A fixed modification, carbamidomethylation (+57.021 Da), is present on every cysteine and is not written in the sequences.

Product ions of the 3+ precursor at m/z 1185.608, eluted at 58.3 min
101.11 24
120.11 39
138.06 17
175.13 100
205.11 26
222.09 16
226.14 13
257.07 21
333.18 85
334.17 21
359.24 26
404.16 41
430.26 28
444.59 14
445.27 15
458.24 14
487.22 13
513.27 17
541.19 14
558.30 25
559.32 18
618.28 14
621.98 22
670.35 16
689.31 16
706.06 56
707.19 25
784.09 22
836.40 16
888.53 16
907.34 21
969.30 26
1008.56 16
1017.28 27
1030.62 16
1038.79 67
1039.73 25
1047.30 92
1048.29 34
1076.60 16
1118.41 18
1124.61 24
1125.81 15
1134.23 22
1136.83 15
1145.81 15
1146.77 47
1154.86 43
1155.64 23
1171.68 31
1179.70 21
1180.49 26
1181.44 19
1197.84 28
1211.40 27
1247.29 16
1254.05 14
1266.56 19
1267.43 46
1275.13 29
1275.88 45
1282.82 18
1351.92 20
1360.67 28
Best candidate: FGQAATMEGIGAIGGTPPAFNRPAPGAEFAPNKRR (confident)
Modifications: none
Molecular formula: C157H244N48O45S
Explained intensity: 44%
Protein match: Non-POU domain-containing octamer-binding protein (Nono, Q99K48)
Taxon: Mus musculus
Observed mass: 3553.802 Da
Matched peaks: {"120.11": "Imm-F", "175.13": "y1", "205.11": "b2", "333.18": "b3", "404.16": "b4", "458.24": "b5-NH3", "558.30": "b6-H2O", "621.98": "y11(2+)", "670.35": "y5", "689.31": "b7-H2O", "706.06": "y13(2+)", "784.09": "y14(2+)", "836.40": "b8", "888.53": "y7", "907.34": "y27(3+)", "1047.30": "y19(2+)", "1136.83": "y34(3+)", "1154.86": "y22(2+)", "1179.70": "prec-H2O(3+)", "1211.40": "y23(2+)", "1275.13": "y25(2+)", "1360.67": "y27(2+)"}

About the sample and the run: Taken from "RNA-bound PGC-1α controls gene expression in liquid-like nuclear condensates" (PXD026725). The sample material stems from Mus musculus. The proteins had been digested by trypsin. Fragments were measured at unit resolution, so match them within 0.5 m/z.